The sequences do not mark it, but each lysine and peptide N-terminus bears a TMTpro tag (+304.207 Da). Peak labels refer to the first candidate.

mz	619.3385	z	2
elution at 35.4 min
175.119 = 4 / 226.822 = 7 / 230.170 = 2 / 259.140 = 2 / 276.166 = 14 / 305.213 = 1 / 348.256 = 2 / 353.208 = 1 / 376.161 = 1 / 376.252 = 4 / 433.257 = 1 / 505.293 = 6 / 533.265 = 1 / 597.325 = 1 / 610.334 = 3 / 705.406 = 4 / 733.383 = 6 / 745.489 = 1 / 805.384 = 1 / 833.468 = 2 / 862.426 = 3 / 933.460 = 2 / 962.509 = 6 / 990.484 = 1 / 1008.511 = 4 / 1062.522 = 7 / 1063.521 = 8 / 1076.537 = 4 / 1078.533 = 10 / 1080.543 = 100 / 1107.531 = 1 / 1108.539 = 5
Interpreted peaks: y1 at 175.119, y2 at 276.166, y4 at 533.265, y6 at 733.383, y7 at 862.426, b1 at 376.252, b2 at 505.293, b4 at 705.406, b5 at 833.468, b6 at 962.509, y2-NH3 at 259.140, a1 at 348.256, parent-H2O 2+ at 610.334, cleaved tag at 305.213
Leading candidate: AQ(+0.98)LSQETR
Confidence: 0.99
Also possible: n/a
Modified residues: deamidation on Q2
Precursor mass error: -0.8 ppm
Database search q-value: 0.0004
Order not fixed by the main ion series: L3-S4

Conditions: Protein cleavage by trypsin. The data come from Orbitrap Fusion Lumos.